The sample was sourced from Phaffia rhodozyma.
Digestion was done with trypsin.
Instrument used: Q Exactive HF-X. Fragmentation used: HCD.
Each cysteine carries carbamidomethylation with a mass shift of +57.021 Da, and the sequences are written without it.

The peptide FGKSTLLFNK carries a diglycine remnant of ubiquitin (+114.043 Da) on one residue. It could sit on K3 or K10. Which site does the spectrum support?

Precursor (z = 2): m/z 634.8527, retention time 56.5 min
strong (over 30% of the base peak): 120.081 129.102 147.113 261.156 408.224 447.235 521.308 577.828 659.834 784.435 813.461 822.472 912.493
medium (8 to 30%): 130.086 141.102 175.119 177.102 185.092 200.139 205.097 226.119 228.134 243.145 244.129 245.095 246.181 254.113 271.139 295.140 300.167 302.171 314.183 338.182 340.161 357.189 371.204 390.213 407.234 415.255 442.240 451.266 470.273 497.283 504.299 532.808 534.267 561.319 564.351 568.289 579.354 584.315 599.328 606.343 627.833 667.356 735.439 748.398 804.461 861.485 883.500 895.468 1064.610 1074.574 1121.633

The signal assigned to y3 at 408.224, b3 at 447.235 and y7 at 822.472 is compatible with K3 and not with K10. K3 carries the modification: FGK(+114.04)STLLFNK.

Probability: 99%
Labelled peaks: Imm-F 120.081 | y1-18 129.102 | y1-17 130.086 | y1 147.113 | a2 177.102 | b2 205.097 | y2-18 243.145 | y2-17 244.129 | y2 261.156 | int. GK(+114.04) 300.167 | int. STL 302.171 | y3-18 390.213 | y3 408.224 | int. STLL 415.255 | b3 447.235 | y4 521.308 | y8(2+) 532.808 | b4 534.267 | y9(2+) 561.319 | y6 735.439 | b6 748.398 | y7-18 804.461 | y7 822.472 | b7 861.485 | y8 1064.610 | y9 1121.633